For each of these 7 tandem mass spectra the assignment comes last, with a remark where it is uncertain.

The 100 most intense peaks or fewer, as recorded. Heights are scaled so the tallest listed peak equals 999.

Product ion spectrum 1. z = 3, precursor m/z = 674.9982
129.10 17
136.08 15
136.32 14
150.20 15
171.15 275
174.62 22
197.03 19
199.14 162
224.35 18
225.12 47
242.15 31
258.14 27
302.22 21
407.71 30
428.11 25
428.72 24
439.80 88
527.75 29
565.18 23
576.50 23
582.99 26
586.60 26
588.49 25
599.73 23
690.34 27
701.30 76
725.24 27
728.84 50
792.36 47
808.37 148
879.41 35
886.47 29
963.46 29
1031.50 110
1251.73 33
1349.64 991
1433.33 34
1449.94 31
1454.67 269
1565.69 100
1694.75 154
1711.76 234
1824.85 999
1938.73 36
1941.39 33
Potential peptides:
1. VVIQEPVEDLAESSQTEK plus a sodium ion in place of a proton (+21.982 Da), site not determined (prob. 40%)
Measured neutral mass: 2021.973 Da
Peak annotations: 129.10 (y1-H2O), 171.15 (a2), 199.14 (b2), 242.15 (internal-IQ), 258.14 (y2-H2O), 792.36 (y14++), 808.37 (y7), 879.41 (y8), 1031.50 (b9), 1454.67 (y13), 1565.69 (y14-H2O), 1694.75 (y15-NH3), 1711.76 (y15), 1824.85 (y16)

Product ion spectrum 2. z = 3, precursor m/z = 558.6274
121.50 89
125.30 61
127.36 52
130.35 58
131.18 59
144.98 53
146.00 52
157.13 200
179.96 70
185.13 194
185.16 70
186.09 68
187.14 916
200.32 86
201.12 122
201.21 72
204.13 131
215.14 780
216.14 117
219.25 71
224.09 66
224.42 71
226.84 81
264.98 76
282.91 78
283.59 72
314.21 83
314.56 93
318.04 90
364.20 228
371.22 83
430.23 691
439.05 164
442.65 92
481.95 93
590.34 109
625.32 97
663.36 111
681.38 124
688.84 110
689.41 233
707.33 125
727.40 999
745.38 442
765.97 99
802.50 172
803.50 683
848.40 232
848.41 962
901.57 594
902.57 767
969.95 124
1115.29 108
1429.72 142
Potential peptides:
1. LAIELGDNVPSLPEGK + a sodium ion in place of a proton (+21.982 Da) (site open) (prob. 40%)
Measured neutral mass: 1672.860 Da
Peak annotations: 157.13 (a2), 185.13 (b2), 204.13 (y2), 364.20 (y7++), 430.23 (y4), 688.84 (y13++), 727.40 (y7), 745.38 (y14++), 848.41 (b8)

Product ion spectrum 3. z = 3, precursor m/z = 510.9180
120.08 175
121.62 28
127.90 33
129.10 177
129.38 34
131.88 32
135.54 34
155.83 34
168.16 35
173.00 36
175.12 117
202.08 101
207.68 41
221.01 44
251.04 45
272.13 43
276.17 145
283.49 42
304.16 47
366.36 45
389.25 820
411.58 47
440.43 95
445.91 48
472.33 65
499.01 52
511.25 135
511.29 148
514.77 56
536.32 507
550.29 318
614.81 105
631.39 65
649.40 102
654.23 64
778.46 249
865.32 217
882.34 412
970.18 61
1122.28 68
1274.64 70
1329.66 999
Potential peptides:
1. SNTEAELDLFLTR with a sodium ion in place of a proton (+21.982 Da); the site is not settled (prob. 90%)
Measured neutral mass: 1529.732 Da
Peak annotations: 120.08 (imm F), 175.12 (y1), 202.08 (b2), 276.17 (y2), 389.25 (y3), 514.77 (y8++), 536.32 (y4), 550.29 (y9++), 614.81 (y10++), 631.39 (y5-H2O), 649.40 (y5), 654.23 (b6), 865.32 (b8-NH3), 882.34 (b8), 1329.66 (y11)

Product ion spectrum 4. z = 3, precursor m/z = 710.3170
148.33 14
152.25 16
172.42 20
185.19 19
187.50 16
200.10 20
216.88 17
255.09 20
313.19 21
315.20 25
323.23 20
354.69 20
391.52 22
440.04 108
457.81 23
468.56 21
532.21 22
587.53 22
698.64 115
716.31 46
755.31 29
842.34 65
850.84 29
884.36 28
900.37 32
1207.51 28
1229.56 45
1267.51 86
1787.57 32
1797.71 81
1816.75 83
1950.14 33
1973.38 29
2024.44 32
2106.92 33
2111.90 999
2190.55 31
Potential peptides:
1. QALGYSLEPSESLGDDNPAK plus a calcium ion in place of two protons (+37.947 Da), site not determined (prob. 40%)
Measured neutral mass: 2127.929 Da
Peak annotations: 200.10 (b2), 313.19 (b3), 315.20 (y3), 716.31 (y7), 755.31 (y14++), 900.37 (b8), 1229.56 (y12), 1797.71 (b17-NH3), 1816.75 (y17)

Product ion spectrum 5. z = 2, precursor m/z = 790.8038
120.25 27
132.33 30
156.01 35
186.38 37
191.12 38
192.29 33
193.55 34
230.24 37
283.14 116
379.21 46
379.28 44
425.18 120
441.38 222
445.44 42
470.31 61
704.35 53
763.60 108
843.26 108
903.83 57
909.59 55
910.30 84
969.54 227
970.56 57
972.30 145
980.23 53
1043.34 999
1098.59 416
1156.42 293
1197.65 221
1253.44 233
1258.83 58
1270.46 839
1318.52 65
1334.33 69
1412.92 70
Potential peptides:
1. YFNIAENEGEEED with a sodium ion in place of a proton (+21.982 Da); the site is not settled (prob. 90%)
Measured neutral mass: 1579.593 Da
Peak annotations: 283.14 (a2), 425.18 (b3), 843.26 (y7), 972.30 (y8), 1043.34 (y9), 1156.42 (y10), 1253.44 (y11-NH3), 1270.46 (y11), 1318.52 (b11)

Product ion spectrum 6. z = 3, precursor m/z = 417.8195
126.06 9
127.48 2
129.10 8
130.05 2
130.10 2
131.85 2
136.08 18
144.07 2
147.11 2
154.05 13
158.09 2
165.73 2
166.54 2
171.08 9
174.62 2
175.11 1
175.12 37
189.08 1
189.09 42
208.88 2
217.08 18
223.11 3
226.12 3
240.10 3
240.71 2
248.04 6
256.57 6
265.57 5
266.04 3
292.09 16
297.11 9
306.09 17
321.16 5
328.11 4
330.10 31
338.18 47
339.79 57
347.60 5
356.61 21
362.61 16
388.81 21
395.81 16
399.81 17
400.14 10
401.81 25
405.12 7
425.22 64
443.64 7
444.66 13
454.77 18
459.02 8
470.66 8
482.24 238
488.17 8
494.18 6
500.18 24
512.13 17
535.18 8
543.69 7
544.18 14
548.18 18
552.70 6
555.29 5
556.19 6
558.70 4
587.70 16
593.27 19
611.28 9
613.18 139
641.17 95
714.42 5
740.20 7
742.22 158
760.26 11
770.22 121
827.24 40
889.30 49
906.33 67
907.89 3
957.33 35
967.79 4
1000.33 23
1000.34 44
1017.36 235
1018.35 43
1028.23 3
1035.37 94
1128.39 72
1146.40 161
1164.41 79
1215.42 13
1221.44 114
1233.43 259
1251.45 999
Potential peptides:
1. SEEQEEGSYR plus a calcium ion in place of two protons (+37.947 Da), site not determined (prob. 90%)
Measured neutral mass: 1250.437 Da
Peak annotations: 136.08 (imm Y), 158.09 (y1-NH3), 175.12 (y1), 189.09 (a2), 217.08 (b2), 321.16 (y2-NH3), 338.18 (y2), 388.81 (y9+++), 425.22 (y3), 482.24 (y4), 512.13 (b4), 593.27 (y5-H2O), 611.28 (y5), 613.18 (a5), 641.17 (b5), 742.22 (a6), 770.22 (b6), 827.24 (b7), 1017.36 (y8-H2O), 1018.35 (y8-NH3), 1035.37 (y8), 1146.40 (y9-H2O), 1164.41 (y9), 1251.45 (parent)

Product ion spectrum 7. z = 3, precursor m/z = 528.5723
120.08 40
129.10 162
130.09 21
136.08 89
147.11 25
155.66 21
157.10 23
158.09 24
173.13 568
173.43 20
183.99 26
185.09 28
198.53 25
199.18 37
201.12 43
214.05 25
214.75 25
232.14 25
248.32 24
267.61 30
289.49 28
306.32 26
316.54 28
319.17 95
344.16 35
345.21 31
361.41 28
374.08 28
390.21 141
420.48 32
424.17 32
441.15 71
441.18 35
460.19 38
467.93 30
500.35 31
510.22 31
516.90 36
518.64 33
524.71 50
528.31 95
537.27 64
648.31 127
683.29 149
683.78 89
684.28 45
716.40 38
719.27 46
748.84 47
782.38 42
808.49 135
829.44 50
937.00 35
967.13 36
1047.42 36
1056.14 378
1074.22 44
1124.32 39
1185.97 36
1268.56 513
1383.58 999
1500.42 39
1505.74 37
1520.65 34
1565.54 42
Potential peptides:
1. SLDSHIEDQFASGR and a sodium ion in place of a proton (+21.982 Da), position not fixed by the fragments (prob. 90%)
Measured neutral mass: 1582.695 Da
Peak annotations: 120.08 (imm F), 158.09 (y1-NH3), 173.13 (a2), 201.12 (b2), 232.14 (y2), 319.17 (y3), 390.21 (y4), 460.19 (b8++), 537.27 (y5), 648.31 (y6-NH3), 683.29 (y12-H2O++), 683.78 (y12-NH3++), 684.28 (y12-NH3++ isotope), 748.84 (y13++), 1047.42 (b9), 1268.56 (y11), 1383.58 (y12)

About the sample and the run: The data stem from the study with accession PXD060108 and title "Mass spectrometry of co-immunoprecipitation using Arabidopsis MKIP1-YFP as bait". The sample originates from Arabidopsis thaliana. Proteolytic enzyme: trypsin. Data acquired on Q Exactive. The software merged each recognised isotope cluster into one peak at charge 1.